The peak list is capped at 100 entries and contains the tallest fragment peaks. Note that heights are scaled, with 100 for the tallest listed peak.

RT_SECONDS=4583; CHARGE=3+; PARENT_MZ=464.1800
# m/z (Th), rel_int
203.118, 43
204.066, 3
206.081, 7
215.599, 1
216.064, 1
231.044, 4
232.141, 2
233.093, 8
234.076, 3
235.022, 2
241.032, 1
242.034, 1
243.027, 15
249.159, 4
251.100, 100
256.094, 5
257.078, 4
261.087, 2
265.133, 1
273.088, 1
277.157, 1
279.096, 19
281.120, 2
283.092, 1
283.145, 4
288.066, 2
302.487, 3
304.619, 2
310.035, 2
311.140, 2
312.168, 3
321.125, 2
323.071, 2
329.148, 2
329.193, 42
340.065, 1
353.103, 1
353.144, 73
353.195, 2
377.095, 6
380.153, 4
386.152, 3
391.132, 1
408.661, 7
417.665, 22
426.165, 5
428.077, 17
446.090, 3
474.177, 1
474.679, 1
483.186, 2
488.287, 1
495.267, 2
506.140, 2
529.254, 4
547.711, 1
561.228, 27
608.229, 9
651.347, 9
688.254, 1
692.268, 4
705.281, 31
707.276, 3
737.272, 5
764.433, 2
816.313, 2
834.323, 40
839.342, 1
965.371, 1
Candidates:
#1 DYFMPC[Glutathione]PGR | 0.90
Modifications: glutathionylation on C6
Formula: C58H83N15O19S3
Calculated monoisotopic mass: 1389.5152 Da
Mass error: +2.1 ppm
Explained intensity: 42%
Cleavages seen: 6 of 8
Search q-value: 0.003
From protein: Hemopexin (HPX, P02790)
Protein positions: 226-234
Precursor neutral mass: 1389.518 Da
Residues the ladder does not order: D1-Y2, G8-R9
Matched peaks:
- y2, 232.141
- a2, 251.100
- b2-H2O, 261.087
- b2, 279.096
- YF-CO internal, 283.145
- YF internal, 311.140
- y3-NH3, 312.168
- y3, 329.193
- y5²⁺, 417.665
- b3, 426.165
- y6²⁺, 483.186
- PC[Glutathione] internal, 506.140
- y4, 737.272
- y5, 834.323
- y6, 965.371

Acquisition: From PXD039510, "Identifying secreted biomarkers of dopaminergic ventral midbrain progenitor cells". organism=Homo sapiens. Conditions of this sample: method: label-free LC-MS/MS, Q Exactive HF-X. The protease here was trypsin. Precursor fragmentation: HCD.